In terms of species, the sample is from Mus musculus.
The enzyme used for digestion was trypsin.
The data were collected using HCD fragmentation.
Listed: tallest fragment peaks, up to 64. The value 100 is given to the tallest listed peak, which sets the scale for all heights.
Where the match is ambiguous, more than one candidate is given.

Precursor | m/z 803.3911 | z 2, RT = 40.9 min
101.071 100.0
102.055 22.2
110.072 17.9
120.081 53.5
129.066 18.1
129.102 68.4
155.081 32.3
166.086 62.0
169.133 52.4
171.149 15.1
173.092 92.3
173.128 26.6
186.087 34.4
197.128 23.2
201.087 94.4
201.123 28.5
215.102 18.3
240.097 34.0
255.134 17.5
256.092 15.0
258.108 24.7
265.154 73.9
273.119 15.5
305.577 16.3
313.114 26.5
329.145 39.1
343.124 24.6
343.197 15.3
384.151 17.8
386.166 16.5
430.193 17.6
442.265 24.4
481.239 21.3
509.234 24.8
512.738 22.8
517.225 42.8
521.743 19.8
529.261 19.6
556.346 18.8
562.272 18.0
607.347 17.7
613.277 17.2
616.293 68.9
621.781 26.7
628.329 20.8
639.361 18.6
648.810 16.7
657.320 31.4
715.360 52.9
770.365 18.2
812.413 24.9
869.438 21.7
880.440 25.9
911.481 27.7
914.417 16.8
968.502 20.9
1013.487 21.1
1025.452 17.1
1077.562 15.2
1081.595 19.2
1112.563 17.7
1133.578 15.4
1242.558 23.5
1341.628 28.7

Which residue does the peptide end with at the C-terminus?
The residue is phenylalanine (F).

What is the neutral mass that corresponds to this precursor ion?
1604.768 Da; that is (m/z − 1.00728) times 2.

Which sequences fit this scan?
1) AEQGSGPVSGEKDVVF - 99%

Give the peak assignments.
101.071: Imm-Q
201.087: b(2)
173.092: a(2)
265.154: y(2)
166.086: y(1)
120.081: Imm-F
329.145: b(3)
1341.628: b(14)
621.781: b(13)++
880.440: y(8)
442.265: internal-KDVV
1242.558: b(13)
102.055: Imm-E
607.347: y(5)
430.193: internal-GEKD
386.166: b(4)
273.119: internal-QGS
1133.578: y(11)
343.197: internal-KDV

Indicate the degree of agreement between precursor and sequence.
The computed m/z is 803.3914; the error is therefore -0.4 ppm.

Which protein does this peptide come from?
Collagen alpha-3(VI) chain (Col6a3, E9PWQ3), residues 1014 to 1029.